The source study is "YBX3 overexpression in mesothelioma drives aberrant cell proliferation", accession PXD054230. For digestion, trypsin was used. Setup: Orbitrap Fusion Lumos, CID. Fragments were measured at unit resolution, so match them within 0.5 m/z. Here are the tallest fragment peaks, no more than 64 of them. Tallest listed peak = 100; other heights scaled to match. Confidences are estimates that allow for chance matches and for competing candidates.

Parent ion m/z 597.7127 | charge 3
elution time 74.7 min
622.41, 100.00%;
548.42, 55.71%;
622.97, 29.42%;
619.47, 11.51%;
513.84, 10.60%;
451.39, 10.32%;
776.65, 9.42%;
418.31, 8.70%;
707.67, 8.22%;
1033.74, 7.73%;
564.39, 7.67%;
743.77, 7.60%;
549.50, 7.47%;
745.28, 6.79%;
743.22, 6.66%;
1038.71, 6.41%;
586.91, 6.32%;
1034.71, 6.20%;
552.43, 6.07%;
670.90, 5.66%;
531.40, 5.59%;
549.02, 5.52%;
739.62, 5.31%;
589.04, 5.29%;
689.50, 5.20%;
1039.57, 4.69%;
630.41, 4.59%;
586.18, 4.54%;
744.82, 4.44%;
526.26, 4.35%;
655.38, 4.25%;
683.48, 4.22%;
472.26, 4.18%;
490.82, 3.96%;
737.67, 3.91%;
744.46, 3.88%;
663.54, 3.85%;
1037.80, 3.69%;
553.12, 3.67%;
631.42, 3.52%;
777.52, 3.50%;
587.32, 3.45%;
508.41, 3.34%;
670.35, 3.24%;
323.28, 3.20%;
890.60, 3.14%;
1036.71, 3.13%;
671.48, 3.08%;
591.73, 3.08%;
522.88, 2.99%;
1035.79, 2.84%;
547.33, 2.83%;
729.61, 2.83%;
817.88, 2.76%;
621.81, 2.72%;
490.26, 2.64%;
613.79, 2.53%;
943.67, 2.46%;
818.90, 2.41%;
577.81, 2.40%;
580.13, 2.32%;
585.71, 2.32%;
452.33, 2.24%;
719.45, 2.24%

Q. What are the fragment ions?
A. b9++ (622.41) | y2 (548.42) | y3 (619.47) | b7-H2O++ (513.84) | y1 (451.39) | b6 (943.67) | y1 M+1 (452.33)

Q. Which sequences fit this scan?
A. (tmtpro)-TLPILTTQAPK(tmtpro) [95%]

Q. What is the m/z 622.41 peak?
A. m/z 622.41 is identified as b9++, representing the first 9 residues (TLPILTTQA), charge 2+.